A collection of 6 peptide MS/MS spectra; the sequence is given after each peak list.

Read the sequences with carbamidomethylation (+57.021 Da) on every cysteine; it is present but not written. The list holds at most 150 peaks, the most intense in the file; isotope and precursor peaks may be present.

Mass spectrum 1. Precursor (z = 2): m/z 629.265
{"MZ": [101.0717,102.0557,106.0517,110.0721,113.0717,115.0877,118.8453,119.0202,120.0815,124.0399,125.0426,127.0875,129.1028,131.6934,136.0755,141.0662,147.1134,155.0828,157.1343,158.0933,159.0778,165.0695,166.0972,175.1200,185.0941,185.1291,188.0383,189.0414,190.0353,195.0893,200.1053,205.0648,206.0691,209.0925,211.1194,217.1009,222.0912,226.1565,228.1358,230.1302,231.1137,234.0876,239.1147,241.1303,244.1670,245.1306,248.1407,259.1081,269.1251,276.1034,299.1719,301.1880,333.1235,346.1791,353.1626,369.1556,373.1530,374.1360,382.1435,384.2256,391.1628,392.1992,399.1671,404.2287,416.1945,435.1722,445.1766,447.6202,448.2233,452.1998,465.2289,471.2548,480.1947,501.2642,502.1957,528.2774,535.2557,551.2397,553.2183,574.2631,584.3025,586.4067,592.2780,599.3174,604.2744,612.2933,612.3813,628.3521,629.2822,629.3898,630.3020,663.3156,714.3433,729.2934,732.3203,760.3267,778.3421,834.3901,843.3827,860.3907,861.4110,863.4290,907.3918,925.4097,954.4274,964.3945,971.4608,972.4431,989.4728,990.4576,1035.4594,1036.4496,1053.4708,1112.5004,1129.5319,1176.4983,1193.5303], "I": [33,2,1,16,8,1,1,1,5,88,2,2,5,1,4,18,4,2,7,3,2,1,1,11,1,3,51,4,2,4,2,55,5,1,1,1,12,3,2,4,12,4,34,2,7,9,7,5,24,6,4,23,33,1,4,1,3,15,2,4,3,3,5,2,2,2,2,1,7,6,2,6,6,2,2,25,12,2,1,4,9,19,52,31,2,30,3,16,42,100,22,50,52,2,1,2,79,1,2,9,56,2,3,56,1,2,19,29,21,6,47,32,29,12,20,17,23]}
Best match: GM(+15.99)QFDAGSM(+15.99)GPK 0.99
Calculated monoisotopic mass: 1256.5166 Da
Bond coverage: 10 of 11
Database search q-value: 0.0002
Annotation:
101.07 → Imm-Q
120.08 → Imm-F
129.10 → y1-H2O
141.07 → b2-CH4SO
147.11 → y1
205.06 → b2
206.07 → b2 13C
226.16 → y2-H2O
244.17 → y2
269.13 → b3-CH4SO
301.19 → y3
333.12 → b3
384.23 → y4-CH4SO
391.16 → QFD internal
416.19 → b4-CH4SO
448.22 → y4
452.20 → a4
471.25 → y5-CH4SO
480.19 → b4
528.28 → y6-CH4SO
535.26 → y5
574.26 → y6-H2O
592.28 → y6
599.32 → y7-CH4SO
663.32 → y7
714.34 → y8-CH4SO
760.33 → y8-H2O
778.34 → y8
861.41 → y9-CH4SO
925.41 → y9
989.47 → y10-CH4SO
1035.46 → y10-H2O
1036.45 → y10-NH3
1053.47 → y10

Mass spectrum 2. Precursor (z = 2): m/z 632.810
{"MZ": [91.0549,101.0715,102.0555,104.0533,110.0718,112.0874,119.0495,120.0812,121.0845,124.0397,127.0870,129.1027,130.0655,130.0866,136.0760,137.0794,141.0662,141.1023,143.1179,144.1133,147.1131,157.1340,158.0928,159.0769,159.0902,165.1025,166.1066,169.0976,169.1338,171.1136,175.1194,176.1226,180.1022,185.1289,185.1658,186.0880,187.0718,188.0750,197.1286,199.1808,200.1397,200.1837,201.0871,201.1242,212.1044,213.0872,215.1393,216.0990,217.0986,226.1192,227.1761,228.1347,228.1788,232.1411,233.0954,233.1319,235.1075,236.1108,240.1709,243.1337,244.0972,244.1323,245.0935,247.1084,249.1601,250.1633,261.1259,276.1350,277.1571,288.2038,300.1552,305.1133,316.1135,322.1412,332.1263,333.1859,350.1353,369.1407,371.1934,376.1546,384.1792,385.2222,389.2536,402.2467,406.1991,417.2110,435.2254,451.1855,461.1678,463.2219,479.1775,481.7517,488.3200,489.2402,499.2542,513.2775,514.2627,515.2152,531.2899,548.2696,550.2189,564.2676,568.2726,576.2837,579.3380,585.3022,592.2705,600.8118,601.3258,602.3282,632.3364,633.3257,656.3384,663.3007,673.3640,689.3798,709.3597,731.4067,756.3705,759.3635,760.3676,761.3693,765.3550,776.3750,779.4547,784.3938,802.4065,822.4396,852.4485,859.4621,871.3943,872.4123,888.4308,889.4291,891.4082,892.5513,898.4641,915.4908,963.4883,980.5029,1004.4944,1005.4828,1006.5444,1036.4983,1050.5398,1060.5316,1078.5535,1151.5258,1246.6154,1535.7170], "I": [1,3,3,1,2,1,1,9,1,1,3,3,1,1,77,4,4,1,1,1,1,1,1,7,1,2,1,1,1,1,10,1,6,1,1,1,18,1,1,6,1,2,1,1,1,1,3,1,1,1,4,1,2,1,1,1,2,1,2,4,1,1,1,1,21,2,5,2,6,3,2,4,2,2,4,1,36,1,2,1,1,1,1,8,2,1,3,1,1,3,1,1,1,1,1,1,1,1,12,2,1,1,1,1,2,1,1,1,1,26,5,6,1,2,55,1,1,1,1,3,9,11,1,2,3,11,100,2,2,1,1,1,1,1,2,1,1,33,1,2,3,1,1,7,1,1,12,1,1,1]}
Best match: GEYIEAAENLR 0.99
Calculated monoisotopic mass: 1263.6095 Da
Bond coverage: 9 of 10
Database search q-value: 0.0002
Annotation:
102.06 → Imm-E
112.09 → Imm-R-NH3
136.08 → Imm-Y
137.08 → Imm-Y 13C
158.09 → y1-NH3
159.08 → a2
175.12 → y1
176.12 → y1 13C
187.07 → b2
188.08 → b2 13C
200.14 → NL-CO internal
201.09 → EA internal
215.14 → IE-CO internal
228.13 → NL internal
243.13 → IE internal
249.16 → YI-CO internal
250.16 → YI-CO internal 13C
277.16 → YI internal
288.20 → y2
322.14 → a3
332.13 → b3-H2O
350.14 → b3
385.22 → y3-NH3
402.25 → y3
406.20 → EYI internal
435.23 → a4
463.22 → b4
513.28 → y4-H2O
514.26 → y4-NH3
531.29 → y4
585.30 → y5-NH3
602.33 → y5
656.34 → y6-NH3
663.30 → b6
673.36 → y6
784.39 → y7-H2O
802.41 → y7
898.46 → y8-NH3
915.49 → y8
1078.55 → y9

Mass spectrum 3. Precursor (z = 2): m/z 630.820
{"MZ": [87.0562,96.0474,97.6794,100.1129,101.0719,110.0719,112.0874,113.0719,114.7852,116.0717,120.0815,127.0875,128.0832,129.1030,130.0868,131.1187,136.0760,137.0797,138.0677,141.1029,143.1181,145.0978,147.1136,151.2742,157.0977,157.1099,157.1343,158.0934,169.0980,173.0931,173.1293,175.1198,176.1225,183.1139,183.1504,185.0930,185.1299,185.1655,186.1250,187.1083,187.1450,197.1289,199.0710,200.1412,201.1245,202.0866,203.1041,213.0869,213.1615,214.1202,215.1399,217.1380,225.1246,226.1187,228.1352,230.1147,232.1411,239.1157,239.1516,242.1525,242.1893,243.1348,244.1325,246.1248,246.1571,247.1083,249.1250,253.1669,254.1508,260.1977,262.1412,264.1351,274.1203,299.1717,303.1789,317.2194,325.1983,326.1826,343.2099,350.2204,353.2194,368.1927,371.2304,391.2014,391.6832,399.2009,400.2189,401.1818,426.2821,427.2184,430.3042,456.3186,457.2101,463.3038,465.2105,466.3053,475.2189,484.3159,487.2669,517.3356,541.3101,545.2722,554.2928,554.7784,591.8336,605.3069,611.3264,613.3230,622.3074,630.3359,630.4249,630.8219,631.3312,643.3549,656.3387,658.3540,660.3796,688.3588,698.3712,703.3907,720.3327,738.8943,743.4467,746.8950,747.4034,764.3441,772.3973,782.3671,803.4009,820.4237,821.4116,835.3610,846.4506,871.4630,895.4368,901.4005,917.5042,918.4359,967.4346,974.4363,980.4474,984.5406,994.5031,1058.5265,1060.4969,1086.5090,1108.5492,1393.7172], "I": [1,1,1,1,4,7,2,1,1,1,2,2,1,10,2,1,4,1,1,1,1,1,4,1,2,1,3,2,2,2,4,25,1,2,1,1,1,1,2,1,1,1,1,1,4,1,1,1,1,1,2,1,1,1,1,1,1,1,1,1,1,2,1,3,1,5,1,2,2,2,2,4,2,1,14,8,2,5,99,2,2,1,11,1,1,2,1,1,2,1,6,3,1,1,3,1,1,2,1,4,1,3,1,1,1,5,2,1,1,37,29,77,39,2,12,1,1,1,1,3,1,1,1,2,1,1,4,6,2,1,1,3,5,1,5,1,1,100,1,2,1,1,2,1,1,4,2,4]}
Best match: GVIRDDFDPAR 0.99
Calculated monoisotopic mass: 1259.6258 Da
Bond coverage: 8 of 10
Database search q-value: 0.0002
Annotation:
112.09 → Imm-R-NH3
120.08 → Imm-F
129.10 → a2
141.10 → PA-CO internal
157.10 → b2
157.11 → y1-H2O
158.09 → y1-NH3
169.10 → PA internal
175.12 → y1
176.12 → y1 13C
185.09 → DP-CO internal
185.17 → VI-CO internal
213.09 → DP internal
213.16 → VI internal
242.19 → a3
246.16 → y2
325.20 → y3-H2O
326.18 → y3-NH3
343.21 → y3
426.28 → b4
541.31 → b5
605.31 → y5
622.31 → precursor-NH3 2+
630.82 → precursor 2+
656.34 → b6
720.33 → y6
803.40 → b7
835.36 → y7
901.40 → b8-NH3
918.44 → b8
974.44 → y8-NH3

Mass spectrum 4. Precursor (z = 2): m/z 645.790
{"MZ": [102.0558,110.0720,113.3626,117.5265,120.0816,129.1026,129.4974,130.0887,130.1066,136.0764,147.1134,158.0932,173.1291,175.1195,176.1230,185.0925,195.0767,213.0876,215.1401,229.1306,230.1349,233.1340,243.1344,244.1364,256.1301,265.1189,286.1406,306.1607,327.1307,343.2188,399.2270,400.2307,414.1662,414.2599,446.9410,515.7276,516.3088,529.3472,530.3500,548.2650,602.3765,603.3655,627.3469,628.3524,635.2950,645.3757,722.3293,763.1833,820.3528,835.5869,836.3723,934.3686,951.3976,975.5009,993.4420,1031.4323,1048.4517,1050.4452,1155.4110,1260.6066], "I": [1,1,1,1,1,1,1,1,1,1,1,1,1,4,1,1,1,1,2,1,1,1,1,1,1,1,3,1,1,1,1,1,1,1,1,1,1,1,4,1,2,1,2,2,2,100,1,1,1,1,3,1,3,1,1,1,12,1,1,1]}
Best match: LEPDNSSQNMR 0.99
Calculated monoisotopic mass: 1289.5670 Da
Bond coverage: 8 of 10
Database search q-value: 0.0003
Protein match: Phosphotransferase RcsD (rcsD, A0A7H8UEY9)
Residues: 250-260
Annotation:
102.06 → Imm-E
158.09 → y1-NH3
175.12 → y1
176.12 → y1 13C
185.09 → PD-CO internal
213.09 → PD internal
215.14 → a2
243.13 → b2
244.14 → b2 13C
306.16 → y2
327.13 → PDN internal
414.17 → PDNS internal
515.73 → y9-H2O 2+
548.27 → y4
635.30 → y5
722.33 → y6
836.37 → y7
934.37 → y8-NH3
951.40 → y8
1031.43 → y9-NH3
1048.45 → y9

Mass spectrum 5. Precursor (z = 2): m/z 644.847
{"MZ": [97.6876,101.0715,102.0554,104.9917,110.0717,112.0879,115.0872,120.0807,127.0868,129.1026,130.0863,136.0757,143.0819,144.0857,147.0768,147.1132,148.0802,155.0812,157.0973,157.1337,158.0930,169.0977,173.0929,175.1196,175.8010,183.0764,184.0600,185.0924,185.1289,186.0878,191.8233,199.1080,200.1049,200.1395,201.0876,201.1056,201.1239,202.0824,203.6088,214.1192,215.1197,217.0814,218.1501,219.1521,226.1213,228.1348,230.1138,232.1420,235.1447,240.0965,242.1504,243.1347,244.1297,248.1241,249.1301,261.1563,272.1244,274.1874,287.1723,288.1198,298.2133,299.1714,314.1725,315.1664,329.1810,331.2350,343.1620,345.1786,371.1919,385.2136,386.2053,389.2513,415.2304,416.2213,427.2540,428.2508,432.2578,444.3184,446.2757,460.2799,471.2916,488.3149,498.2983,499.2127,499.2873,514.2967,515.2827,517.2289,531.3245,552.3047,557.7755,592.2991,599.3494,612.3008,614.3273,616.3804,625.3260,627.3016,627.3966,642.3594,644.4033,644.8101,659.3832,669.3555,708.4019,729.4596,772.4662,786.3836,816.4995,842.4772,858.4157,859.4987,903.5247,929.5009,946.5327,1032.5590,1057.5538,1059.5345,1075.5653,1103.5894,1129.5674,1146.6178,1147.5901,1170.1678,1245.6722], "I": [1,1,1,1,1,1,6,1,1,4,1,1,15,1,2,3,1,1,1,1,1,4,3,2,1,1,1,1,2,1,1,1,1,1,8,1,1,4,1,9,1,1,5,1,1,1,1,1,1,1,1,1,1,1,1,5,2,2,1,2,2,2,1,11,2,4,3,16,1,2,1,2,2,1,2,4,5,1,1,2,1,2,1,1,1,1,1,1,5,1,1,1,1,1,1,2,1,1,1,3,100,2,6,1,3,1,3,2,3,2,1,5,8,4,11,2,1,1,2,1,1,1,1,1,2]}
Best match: GKTEADAREIAK 0.85
Calculated monoisotopic mass: 1287.6783 Da
Bond coverage: 7 of 11
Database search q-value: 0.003
Protein match: Uncharacterized protein (NCTC10005_06756, A0A377M6E0)
Residues: 273-284
Annotation:
102.06 → Imm-E
112.09 → Imm-R-NH3
129.10 → y1-H2O
130.09 → y1-NH3
147.11 → y1
169.10 → b2-NH3
200.14 → y2-H2O
201.12 → y2-NH3
218.15 → y2
219.15 → y2 13C
287.17 → b3
331.24 → y3
416.22 → b4
460.28 → y4
599.35 → y5-NH3
616.38 → y5

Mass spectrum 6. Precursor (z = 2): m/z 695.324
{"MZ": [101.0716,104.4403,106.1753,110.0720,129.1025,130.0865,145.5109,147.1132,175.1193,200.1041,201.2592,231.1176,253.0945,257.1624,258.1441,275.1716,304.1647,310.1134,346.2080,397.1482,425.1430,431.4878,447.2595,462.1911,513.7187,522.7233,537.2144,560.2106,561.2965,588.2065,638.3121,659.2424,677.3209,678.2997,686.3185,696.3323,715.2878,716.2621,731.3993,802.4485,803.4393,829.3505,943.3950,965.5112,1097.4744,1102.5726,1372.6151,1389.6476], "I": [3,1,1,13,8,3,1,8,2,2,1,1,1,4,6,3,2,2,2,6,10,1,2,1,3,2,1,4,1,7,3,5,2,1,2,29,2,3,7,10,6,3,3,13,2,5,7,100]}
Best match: DGDHYAGLNTAQK 0.99
Calculated monoisotopic mass: 1388.6321 Da
Bond coverage: 10 of 12
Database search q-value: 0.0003
Protein match: oligopeptidase A (prlC, A0A7H8UBZ1)
Residues: 115-127
Annotation:
101.07 → Imm-Q
110.07 → Imm-H
129.10 → y1-H2O
130.09 → y1-NH3
147.11 → y1
200.10 → AQ internal
253.09 → DH internal
257.16 → y2-H2O
258.14 → y2-NH3
275.17 → y2
310.11 → GDH internal
346.21 → y3
397.15 → a4
425.14 → b4
447.26 → y4
513.72 → b10-H2O 2+
522.72 → b10 2+
560.21 → a5
561.30 → y5
588.21 → b5
659.24 → b6
686.32 → precursor-H2O 2+
716.26 → b7
731.40 → y7
802.45 → y8
829.35 → b8
943.40 → b9
965.51 → y9
1097.47 → b11-H2O
1102.57 → y10
1389.65 → precursor

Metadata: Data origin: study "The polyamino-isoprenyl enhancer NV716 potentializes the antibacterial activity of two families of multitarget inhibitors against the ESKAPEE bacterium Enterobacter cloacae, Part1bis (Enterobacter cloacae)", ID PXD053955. Biological source: Enterobacter cloacae. Proteins were cut into peptides with trypsin. The data come from Q Exactive Plus. Multiply charged fragments may be listed at their singly charged m/z, since the data were charge-deconvoluted.